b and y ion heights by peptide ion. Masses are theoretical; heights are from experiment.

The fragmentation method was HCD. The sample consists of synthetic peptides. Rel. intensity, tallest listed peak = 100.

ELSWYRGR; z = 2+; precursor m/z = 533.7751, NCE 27
175.119	16	y1
232.140	8	y2
243.134	8	b2
330.166	6	b3
369.196	10	y5 2+
412.712	24	y6 2+
469.254	100	y7 2+
551.305	5	y4
737.384	4	y5
824.416	9	y6
835.410	6	b6
892.431	5	b7

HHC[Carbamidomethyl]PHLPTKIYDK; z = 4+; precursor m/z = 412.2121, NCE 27
138.066	4	b2 2+
147.113	38	y1
218.082	2	b3 2+
262.140	40	y2
266.608	10	b4 2+
269.647	18	y4 2+
275.125	22	b2
333.695	3	y5 2+
335.137	89	b5 2+
370.187	2	b9 3+
391.679	55	b6 2+
404.564	3	y10 3+
407.882	24	b10 3+
425.203	100	y3
432.745	52	y7 2+
435.156	13	b3
440.206	8	b7 2+
457.908	4	y11 3+
462.236	5	b11 3+
489.287	11	y8 2+
490.730	27	b8 2+
500.579	16	b12 3+
503.594	24	y12 3+
532.208	14	b4
538.287	49	y4
554.777	31	b9 2+
557.816	5	y9 2+
606.343	3	y10 2+
611.319	4	b10 2+
666.382	12	y5
669.267	25	b5
686.358	2	y11 2+
767.430	9	y6
782.352	32	b6
864.483	17	y7

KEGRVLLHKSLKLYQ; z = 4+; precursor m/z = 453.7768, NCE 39
147.076	100	y1
310.140	29	y2
342.214	4	b6 2+
398.756	4	b7 2+
421.263	4	b11 3+
423.224	2	y3
440.269	3	y7 2+
463.961	5	b12 3+
467.285	52	b8 2+
471.267	7	b4
531.333	13	b9 2+
551.319	13	y4
574.849	8	b10 2+
631.391	17	b11 2+
664.403	6	y5
683.420	12	b6
796.504	17	b7
879.530	5	y7
933.563	18	b8

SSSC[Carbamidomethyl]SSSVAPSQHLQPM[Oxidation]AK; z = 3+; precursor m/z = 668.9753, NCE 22
175.071	20	b2
262.103	4	b3
422.134	15	b4
462.238	12	y4
509.166	11	b5
576.795	59	y10 2+
590.297	6	y5
596.198	4	b6
612.314	95	y11 2+
661.848	42	y12 2+
705.364	52	y13 2+
748.880	87	y14 2+
782.299	7	b8
792.396	100	y15 2+
853.336	9	b9
872.411	43	y16 2+
915.927	51	y17 2+

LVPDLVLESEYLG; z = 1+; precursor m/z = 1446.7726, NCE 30
213.160	9	b2
425.239	100	b4
538.324	93	b5
637.392	35	b6
750.476	11	b7
879.519	17	b8
966.551	7	b9
1095.593	7	b10
1258.656	7	b11

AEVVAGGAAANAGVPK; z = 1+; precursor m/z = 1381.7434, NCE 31
244.166	100	y2
300.155	46	b3
400.255	17	y4
470.261	21	b5
471.293	50	y5
527.282	20	b6
584.304	54	b7
585.336	66	y6
655.341	81	b8
726.378	79	b9
797.415	37	b10
911.458	18	b11
912.490	46	y11
982.495	37	b12
1039.517	31	b13
1138.585	18	b14

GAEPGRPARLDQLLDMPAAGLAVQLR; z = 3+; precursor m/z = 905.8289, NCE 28
129.066	1	b2
175.119	6	y1
288.203	1	y2
446.741	1	b9 2+
498.303	5	y10 2+
503.283	1	b10 2+
560.797	60	b11 2+
568.284	4	b6
586.367	1	y5
624.826	4	b12 2+
681.368	2	b13 2+
737.910	4	b14 2+
756.473	2	y7
795.423	100	b15 2+
827.510	2	y8
860.944	15	b16 2+
892.475	4	b9
944.989	2	b18 2+
980.507	3	b19 2+
995.600	15	y10
1009.018	3	b20 2+
1074.602	5	y20 2+
1126.640	38	y11
1150.613	4	b23 2+
1241.667	5	y12
1271.184	3	b25 2+
1354.751	2	y13
1595.894	9	y15

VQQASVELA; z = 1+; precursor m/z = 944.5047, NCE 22
228.134	6	b2
332.182	1	y3
356.193	14	b3
427.230	32	b4
431.250	1	y4
514.262	26	b5
518.282	3	y5
589.319	9	y6
613.330	62	b6
717.378	22	y7
742.373	82	b7
845.436	2	y8
855.457	100	b8

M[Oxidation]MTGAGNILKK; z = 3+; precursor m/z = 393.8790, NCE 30
147.113	100	y1
251.192	14	y4 2+
275.208	63	y2
279.083	33	b2
336.724	22	y6 2+
372.242	18	y7 2+
380.131	4	b3
388.292	83	y3
400.753	46	y8 2+
437.152	17	b4
451.277	28	y9 2+
501.376	43	y4
508.189	16	b5
565.211	5	b6
672.440	56	y6
679.254	6	b7
743.477	27	y7
800.499	48	y8
901.547	6	y9

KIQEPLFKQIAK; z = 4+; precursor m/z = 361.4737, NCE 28
147.113	90	y1
218.150	39	y2
242.186	28	b2
294.197	8	y5 2+
315.536	19	y8 3+
331.234	31	y3
367.732	100	y6 2+
370.245	79	b3
424.274	34	y7 2+
459.293	48	y4
472.800	57	y8 2+
499.287	57	b4
587.388	63	y5
596.340	24	b5
734.456	57	y6
847.540	21	y7